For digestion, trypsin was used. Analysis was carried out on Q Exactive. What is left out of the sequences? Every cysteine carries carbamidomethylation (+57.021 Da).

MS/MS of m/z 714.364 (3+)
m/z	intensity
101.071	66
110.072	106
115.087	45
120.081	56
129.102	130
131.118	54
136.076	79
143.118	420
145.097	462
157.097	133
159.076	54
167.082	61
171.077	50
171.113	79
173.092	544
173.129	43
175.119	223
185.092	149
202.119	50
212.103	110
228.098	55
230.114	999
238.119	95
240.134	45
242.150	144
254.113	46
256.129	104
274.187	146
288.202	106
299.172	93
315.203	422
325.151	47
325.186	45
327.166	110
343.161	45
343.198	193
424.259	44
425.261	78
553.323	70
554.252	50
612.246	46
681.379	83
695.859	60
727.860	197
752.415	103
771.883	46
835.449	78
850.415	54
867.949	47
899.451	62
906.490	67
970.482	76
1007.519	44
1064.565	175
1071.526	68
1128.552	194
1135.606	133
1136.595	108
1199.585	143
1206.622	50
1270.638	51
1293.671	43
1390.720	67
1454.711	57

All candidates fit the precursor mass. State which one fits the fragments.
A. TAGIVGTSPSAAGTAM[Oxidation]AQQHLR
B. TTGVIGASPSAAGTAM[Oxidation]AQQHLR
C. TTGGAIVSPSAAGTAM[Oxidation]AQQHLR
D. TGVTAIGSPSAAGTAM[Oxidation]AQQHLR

TAGIVGTSPSAAGTAM[Oxidation]AQQHLR, labeled A. The b and y ion matches total 18 for A, 14 for B, 14 for C and 15 for D.

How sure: 99%
Ion assignments: {"b3": 230.11, "b2": 173.09, "a2": 145.10, "a4": 315.20, "GI-CO internal": 143.12, "y1": 175.12, "y14++": 727.86, "y10": 1128.55, "b4": 343.20, "y10-CH4SO": 1064.57, "SP internal": 185.09, "AGI internal": 242.15, "y11": 1199.59, "VG internal": 157.10, "VG-CO internal": 129.10, "PSAA internal": 327.17, "b3-H2O": 212.10, "Imm-H": 110.07, "y2": 288.20, "PSA internal": 256.13, "y6": 752.42, "PSA-H2O internal": 238.12, "y5": 681.38, "GI internal": 171.11, "y7-CH4SO": 835.45, "y3": 425.26, "y8": 970.48, "y4": 553.32, "y9": 1071.53, "y8-CH4SO": 906.49, "y14-CH4SO": 1390.72, "Imm-Q": 101.07, "y7": 899.45, "SP-H2O internal": 167.08, "y14-CH4SO++": 695.86, "y14": 1454.71, "y17++": 850.42, "GT internal": 159.08, "y12": 1270.64, "a3": 202.12, "b4-H2O": 325.19, "GTSP internal": 343.16, "b5-H2O": 424.26, "y13-CH4SO": 1293.67}